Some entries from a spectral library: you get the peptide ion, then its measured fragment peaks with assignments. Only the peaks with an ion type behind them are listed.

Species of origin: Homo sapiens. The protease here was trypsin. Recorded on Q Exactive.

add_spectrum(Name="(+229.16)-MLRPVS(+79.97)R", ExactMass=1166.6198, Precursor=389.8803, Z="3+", peaks=[(112.087, 30, "R-NH3 immonium"), (157.108, 5, "y1-H2O+"), (158.092, 6, "y1-NH3+"), (169.133, 10, "int(PV-CO)"), (175.118, 6, "y1+"), (197.128, 4, "int(PV)"), (220.634, 12, "y4-H3PO4++"), (230.170, 34, "whole tag"), (244.140, 10, "y2-H3PO4+"), (270.192, 4, "int(LR)"), (298.684, 4, "y5-H3PO4++"), (315.701, 19, "b3++"), (333.215, 22, "a1+"), (343.208, 24, "y3-H3PO4+"), (355.226, 12, "b4-H2O++"), (357.220, 70, "prec-H3PO4+++"), (361.209, 65, "b1+"), (440.260, 100, "y4-H3PO4+"), (446.299, 9, "a2+"), (474.294, 27, "b2+"), (613.367, 11, "b3-NH3+")])
ID confidence: 99%

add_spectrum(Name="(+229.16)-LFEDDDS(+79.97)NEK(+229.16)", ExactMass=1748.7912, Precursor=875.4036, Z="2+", peaks=[(120.080, 4, "F immonium"), (230.170, 100, "whole tag"), (315.259, 20, "a1+"), (343.254, 29, "b1+"), (376.275, 22, "y1+"), (462.328, 5, "a2+"), (487.309, 2, "y2-H2O+"), (490.323, 12, "b2+"), (505.318, 6, "y2+"), (591.368, 6, "a3+"), (602.334, 3, "y3-NH3+"), (619.363, 18, "b3+"), (688.382, 11, "y4-H3PO4+"), (706.395, 6, "a4+"), (734.391, 16, "b4+"), (803.408, 11, "y5-H3PO4+"), (821.419, 2, "a5+"), (826.413, 18, "prec-H3PO4++"), (849.418, 14, "b5+"), (918.434, 5, "y6-H3PO4+"), (936.444, 2, "a6+"), (964.443, 10, "b6+"), (1033.465, 7, "b7-H3PO4+"), (1147.511, 3, "b8-H3PO4+"), (1162.510, 4, "y8-H3PO4+"), (1276.555, 3, "b9-H3PO4+"), (1309.565, 5, "y9-H3PO4+")])
ID confidence: 99%

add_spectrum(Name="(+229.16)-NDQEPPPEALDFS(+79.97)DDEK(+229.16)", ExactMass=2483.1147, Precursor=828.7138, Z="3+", peaks=[(120.081, 26, "F immonium"), (167.117, 6, "int(PP-CO)"), (195.112, 13, "int(PP)"), (199.107, 10, "int(EP-CO)"), (227.102, 23, "int(EP)"), (230.170, 60, "whole tag"), (298.139, 9, "int(PEA)"), (324.155, 13, "int(EPP)"), (344.212, 11, "b1+"), (376.276, 39, "y1+"), (395.194, 11, "int(PPEA)"), (421.210, 10, "int(EPPP)"), (459.239, 46, "b2+"), (505.317, 27, "y2+"), (559.304, 9, "a3+"), (587.296, 41, "b3+"), (620.344, 19, "y3+"), (623.302, 11, "int(PPEALD)"), (688.344, 36, "a4+"), (698.331, 5, "b4-H2O+"), (716.339, 100, "b4+"), (787.372, 6, "y12-H3PO4++"), (804.393, 15, "y5-H3PO4+"), (813.391, 19, "b5+"), (951.462, 17, "y6-H3PO4+"), (1066.485, 12, "y7-H3PO4+")])
ID confidence: 99%

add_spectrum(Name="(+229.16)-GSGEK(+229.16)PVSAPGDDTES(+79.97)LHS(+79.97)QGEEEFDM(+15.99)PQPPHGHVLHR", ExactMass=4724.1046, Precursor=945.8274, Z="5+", peaks=[(110.071, 52, "H immonium"), (120.081, 19, "F immonium"), (175.119, 22, "y1+"), (198.124, 5, "int(PQ-CO)"), (226.118, 16, "int(PQ)"), (230.170, 23, "whole tag"), (235.118, 5, "int(PH)"), (263.069, 5, "int(DM(+15.99))"), (312.177, 8, "y2+"), (385.134, 9, "int(PGDD)"), (410.138, 5, "int(FDM(+15.99))"), (425.261, 10, "y3+"), (428.238, 18, "y7++"), (459.275, 27, "b5++"), (476.764, 9, "y8++"), (524.331, 6, "y4+"), (525.291, 58, "y9++"), (557.336, 24, "b7++"), (560.286, 10, "b4+"), (580.808, 5, "y10-NH3++"), (591.845, 8, "b8-H2O++"), (600.852, 34, "b8++"), (627.363, 9, "b9-H2O++"), (636.371, 48, "b9++"), (661.388, 11, "y5+"), (718.410, 30, "y6+"), (770.920, 19, "b12++"), (828.433, 32, "b13++"), (855.467, 13, "y7+"), (878.962, 8, "b14++"), (917.543, 10, "b5+"), (943.479, 9, "b15++"), (952.520, 39, "y8+"), (977.989, 18, "b16-H3PO4++"), (1032.556, 9, "y9-NH3+"), (1034.532, 16, "b17-H3PO4++"), (1049.573, 100, "y9+"), (1271.727, 9, "b9+"), (1274.685, 12, "y11+")])
ID confidence: 95%